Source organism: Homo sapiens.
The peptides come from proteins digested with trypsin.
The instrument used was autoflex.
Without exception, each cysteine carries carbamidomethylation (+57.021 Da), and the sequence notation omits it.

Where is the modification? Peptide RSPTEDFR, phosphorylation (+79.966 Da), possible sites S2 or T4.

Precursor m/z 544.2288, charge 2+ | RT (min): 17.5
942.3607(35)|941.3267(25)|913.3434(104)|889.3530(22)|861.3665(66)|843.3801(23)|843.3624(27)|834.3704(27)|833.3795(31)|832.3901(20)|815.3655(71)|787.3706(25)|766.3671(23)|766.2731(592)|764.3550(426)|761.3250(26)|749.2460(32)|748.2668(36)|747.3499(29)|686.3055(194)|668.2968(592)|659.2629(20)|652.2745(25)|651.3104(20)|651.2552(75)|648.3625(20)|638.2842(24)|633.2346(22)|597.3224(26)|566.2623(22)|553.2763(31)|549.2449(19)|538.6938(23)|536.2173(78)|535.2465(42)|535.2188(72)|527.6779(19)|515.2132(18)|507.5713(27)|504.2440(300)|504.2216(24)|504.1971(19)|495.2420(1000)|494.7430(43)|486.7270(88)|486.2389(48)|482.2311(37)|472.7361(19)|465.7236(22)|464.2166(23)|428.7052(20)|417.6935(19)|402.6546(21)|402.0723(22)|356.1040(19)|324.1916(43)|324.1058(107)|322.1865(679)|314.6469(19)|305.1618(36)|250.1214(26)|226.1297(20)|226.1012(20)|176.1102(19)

Site: S2. Peptide: RS(ph)PTEDFR. With the modification on S2 there is a fit to b2 at 324.1058 and y6 at 764.3550; with it on T4 there is not.

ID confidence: near certain, 99%
Assignments: 226.1297 [b2-H3PO4], 305.1618 [y2-NH3], 322.1865 [y2], 324.1058 [b2], 495.2420 [precursor-H3PO4++], 504.1971 [b4-H2O], 553.2763 [b5-H3PO4], 633.2346 [b5-H2O], 668.2968 [b6-H3PO4], 748.2668 [b6-H2O], 749.2460 [b6-NH3], 764.3550 [y6], 766.2731 [b6], 815.3655 [b7-H3PO4], 833.3795 [y7-H3PO4], 913.3434 [b7]